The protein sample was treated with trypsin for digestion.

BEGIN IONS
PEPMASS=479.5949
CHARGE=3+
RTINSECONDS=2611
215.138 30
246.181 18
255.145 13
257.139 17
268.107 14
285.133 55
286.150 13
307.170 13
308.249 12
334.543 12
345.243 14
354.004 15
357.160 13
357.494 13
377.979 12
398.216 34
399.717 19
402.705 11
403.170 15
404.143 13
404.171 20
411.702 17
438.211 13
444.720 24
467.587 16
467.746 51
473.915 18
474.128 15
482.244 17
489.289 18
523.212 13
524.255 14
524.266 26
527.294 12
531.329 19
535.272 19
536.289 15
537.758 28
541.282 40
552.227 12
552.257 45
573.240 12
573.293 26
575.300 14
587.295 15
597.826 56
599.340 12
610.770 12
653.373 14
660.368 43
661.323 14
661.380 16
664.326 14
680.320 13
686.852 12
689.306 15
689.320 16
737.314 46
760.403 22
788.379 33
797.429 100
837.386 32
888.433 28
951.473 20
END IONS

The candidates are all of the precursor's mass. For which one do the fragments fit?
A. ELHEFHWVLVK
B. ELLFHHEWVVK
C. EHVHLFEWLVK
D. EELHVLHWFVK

B, which is ELLFHHEWVVK.

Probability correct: 0.99
Ions assigned: 215.138 (a2) | 246.181 (y2) | 398.216 (int(LFH)) | 444.720 (b7-H2O++) | 467.746 (y7++) | 473.915 (prec-NH3+++) | 531.329 (y4) | 537.758 (b8-H2O++) | 541.282 (y8++) | 552.257 (int(HEWV)) | 587.295 (b9-H2O++) | 597.826 (y9++) | 660.368 (y5) | 797.429 (y6) | 888.433 (b7-H2O)